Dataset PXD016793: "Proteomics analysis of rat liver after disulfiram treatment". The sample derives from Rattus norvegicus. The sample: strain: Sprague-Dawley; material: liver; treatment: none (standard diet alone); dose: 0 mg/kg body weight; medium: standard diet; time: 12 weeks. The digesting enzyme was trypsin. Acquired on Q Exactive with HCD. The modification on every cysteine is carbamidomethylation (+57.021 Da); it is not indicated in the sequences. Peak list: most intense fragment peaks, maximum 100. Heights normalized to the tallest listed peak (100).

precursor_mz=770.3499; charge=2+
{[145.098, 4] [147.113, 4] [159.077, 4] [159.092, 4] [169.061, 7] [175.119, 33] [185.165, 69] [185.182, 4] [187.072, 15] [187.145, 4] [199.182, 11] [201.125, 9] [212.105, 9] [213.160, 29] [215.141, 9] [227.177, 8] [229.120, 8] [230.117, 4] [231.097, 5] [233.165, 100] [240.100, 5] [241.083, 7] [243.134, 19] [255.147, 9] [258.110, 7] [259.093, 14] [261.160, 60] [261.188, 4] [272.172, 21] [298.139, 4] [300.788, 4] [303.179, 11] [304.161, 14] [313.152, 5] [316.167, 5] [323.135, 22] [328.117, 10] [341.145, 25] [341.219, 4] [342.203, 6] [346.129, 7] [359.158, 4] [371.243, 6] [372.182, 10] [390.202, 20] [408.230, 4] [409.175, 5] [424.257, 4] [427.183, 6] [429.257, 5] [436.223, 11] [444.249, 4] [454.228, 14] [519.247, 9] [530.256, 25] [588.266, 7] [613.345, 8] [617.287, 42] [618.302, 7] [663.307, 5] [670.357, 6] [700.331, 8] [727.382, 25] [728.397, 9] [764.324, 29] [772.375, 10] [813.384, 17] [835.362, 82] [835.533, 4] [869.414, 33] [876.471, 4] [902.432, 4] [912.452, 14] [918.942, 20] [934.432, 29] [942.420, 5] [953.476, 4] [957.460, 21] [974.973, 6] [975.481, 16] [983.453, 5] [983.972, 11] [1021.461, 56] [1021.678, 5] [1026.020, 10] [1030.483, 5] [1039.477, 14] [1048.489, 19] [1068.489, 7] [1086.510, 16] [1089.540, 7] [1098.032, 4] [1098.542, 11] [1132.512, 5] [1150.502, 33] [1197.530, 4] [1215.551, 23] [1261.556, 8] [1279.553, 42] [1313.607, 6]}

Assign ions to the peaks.
175.119 = y1+ +R, 304.161 = y2+ +E, 530.256 = y4+ +PE, 617.287 = y5+ +S, 764.324 = y6+ +M[Oxidation], 835.362 = y7+ +A, 934.432 = y8+ +V, 1021.461 = y9+ +S, 1150.502 = y10+ +E, 1279.553 = y11+ +E, 261.160 = b2+ +FL, 390.202 = b3+ +E, 519.247 = b4+ +E, 700.331 = y6-CH4SO+, 409.175 = y7-H2O++, 957.460 = y9-CH4SO+, 1086.510 = y10-CH4SO+, 1215.551 = y11-CH4SO+, 588.266 = b5-H2O+, 233.165 = a2+, 215.141 = LE-CO internal, 231.097 = EE-CO internal, 241.083 = EE-H2O internal, 243.134 = LE internal, 259.093 = EE internal

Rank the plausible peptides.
{"FLEESVAM[Oxidation]SPEER": "90%"}

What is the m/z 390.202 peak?
The identity of the m/z 390.202 peak is b3+: the first 3 residues (FLE), charge 1+.